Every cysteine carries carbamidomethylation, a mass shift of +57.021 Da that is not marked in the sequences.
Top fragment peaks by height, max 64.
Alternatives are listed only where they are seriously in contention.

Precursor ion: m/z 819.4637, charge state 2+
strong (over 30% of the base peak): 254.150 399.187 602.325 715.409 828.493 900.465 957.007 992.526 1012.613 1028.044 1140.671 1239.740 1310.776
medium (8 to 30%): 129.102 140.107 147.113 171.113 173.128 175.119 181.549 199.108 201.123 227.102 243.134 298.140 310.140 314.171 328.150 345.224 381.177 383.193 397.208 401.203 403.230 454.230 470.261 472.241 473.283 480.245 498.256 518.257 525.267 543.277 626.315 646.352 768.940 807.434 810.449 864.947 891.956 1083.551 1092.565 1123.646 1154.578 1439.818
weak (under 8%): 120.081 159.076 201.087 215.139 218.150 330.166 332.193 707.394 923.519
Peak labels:
| m/z | ion |
|---|---|
| 1140.671 | y9 |
| 828.493 | y7 |
| 1012.613 | y8 |
| 1239.740 | y10 |
| 399.187 | b4 |
| 715.409 | y6 |
| 1310.776 | y11 |
| 602.325 | y5 |
| 199.108 | b2 |
| 328.150 | b3 |
| 473.283 | y4 |
| 498.256 | b5 |
| 298.140 | int(PEA) |
| 1439.818 | y12 |
| 1123.646 | y9-NH3 |
| 243.134 | int(LE) |
| 227.102 | int(PE) |
| 345.224 | y3 |
| 768.940 | y13^2+ |
| 171.113 | a2 |
| 470.261 | a5 |
| 525.267 | int(PEAVQ) |
| 175.119 | y1 |
| 310.140 | b3-H2O |
| 480.245 | b5-H2O |
| 397.208 | b7-NH3^2+ |
| 381.177 | b4-H2O |
| 626.315 | b6 |
| 201.087 | int(EA) |
| 923.519 | b8 |
| 215.139 | int(LE-CO) |
Best candidate: TPEAVQK[+56.0262]LLEQGLR [90%]
Modified residues: propionylation on K7; Calculated mass: 1636.9148 Da; Mass error: -1.2 ppm; Explained intensity: 58%; Source protein: Fatty acid synthase (FASN, P49327); Position in protein: 430-443; Taxon: Homo sapiens; Precursor neutral mass: 1636.913 Da; Stretches of unproven order: G12-L13

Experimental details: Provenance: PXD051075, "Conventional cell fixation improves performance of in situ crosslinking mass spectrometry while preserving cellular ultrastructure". Species listed for the study: Escherichia coli and Homo sapiens. The study tests whether pre-fixing cells with 4% formaldehyde, optionally followed by Triton X-100 permeabilization, preserves cell structure and improves in situ protein labeling and crosslinking for crosslinking mass spectrometry. These runs are monovalent NHS-ester labeling experiments in A549 lung carcinoma cells, comparing live cells with formaldehyde-fixed and fixed plus permeabilized cells, to measure the percent of the proteome labeled. Proteins were proteolysed with trypsin. Fragmentation: HCD; instrument: Orbitrap Eclipse.